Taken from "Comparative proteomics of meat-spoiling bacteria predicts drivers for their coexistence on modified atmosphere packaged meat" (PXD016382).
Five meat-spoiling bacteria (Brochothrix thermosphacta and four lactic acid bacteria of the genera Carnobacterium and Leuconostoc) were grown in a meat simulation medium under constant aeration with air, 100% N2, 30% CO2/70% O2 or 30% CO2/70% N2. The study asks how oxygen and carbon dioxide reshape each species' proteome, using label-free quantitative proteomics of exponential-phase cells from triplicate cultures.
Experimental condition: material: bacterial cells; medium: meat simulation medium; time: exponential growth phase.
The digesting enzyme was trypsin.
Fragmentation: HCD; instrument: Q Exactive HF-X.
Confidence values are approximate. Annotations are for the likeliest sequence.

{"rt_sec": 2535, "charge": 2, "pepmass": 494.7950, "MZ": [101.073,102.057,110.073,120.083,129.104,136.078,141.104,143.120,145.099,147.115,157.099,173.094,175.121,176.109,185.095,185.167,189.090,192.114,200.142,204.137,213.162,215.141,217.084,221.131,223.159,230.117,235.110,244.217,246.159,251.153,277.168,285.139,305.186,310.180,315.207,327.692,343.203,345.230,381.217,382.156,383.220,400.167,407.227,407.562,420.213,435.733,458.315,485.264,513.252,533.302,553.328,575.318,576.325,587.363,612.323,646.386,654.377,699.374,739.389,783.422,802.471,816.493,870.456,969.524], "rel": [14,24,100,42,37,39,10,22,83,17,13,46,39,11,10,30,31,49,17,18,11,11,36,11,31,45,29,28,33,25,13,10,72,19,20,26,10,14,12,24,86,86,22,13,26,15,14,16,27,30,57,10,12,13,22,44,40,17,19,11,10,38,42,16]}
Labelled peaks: 145.10: a2; 173.09: b2; 204.14: y1; 230.12: b3; 305.19: y2; 315.21: a4; 343.20: b4; 420.21: y3; 533.30: y4; 646.39: y5; 816.49: y7
Best candidate: TAGILLDTK(cam)
Confidence in the match: very low
Other possibilities: TAGILLD(cam)TK [very low]
Localization is not certain.
Observed mass: 987.575 Da